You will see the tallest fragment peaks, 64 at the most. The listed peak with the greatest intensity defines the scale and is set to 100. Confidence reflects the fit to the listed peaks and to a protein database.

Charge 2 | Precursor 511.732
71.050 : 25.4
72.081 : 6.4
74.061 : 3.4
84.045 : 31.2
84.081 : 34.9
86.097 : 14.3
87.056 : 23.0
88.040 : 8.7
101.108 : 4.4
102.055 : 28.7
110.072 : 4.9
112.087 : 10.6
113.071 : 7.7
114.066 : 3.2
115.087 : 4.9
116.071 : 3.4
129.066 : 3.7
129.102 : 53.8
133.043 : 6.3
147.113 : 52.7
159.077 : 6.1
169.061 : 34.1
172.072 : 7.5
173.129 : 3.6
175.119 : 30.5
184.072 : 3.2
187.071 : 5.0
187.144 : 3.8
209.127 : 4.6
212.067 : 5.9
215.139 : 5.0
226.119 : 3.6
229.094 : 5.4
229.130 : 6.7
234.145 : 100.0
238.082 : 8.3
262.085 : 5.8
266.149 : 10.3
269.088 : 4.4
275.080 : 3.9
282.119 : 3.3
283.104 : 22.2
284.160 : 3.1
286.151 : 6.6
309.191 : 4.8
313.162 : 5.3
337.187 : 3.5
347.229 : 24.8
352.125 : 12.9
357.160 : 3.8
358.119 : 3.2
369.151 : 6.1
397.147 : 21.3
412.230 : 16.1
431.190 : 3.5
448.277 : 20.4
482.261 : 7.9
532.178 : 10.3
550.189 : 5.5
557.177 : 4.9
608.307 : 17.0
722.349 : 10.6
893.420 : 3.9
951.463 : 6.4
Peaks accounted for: {"imm T": 74.061, "imm E-18": 84.045, "imm K-17": 84.081, "imm L/I": 86.097, "imm N": 87.056, "imm K": 101.108, "a1": 102.055, "y1-18": 129.102, "imm C(cam)": 133.043, "y1": 147.113, "a2": 159.077, "b2-18": 169.061, "GN internal": 172.072, "b2": 187.071, "TL-28 internal": 187.144, "TL internal": 215.139, "NN internal": 229.094, "y2": 234.145, "C(cam)T internal": 262.085, "NC(cam) internal": 275.080, "b3-18": 283.104, "y3": 347.229, "b4-18": 397.147, "y4": 448.277, "b5-18": 557.177, "y5": 608.307, "y6": 722.349, "y8": 893.420}
Peptide call: EGNNC(cam)TLSK
Match confidence: very strong, 99%
Elemental formula: C39H67N13O17S | Monoisotopic mass: 1021.4499 Da | Explained intensity: 68% | Measured neutral mass: 1021.449 Da | Order taken from the database: none

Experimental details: The sample analysed here came from Canis lupus familiaris. Sample details: material: secretome (conditioned medium) of adipose-derived mesenchymal stem cells; medium: DMEM low glucose. Peptides were generated by digestion with trypsin. Measurements were performed with Q Exactive Plus as the instrument.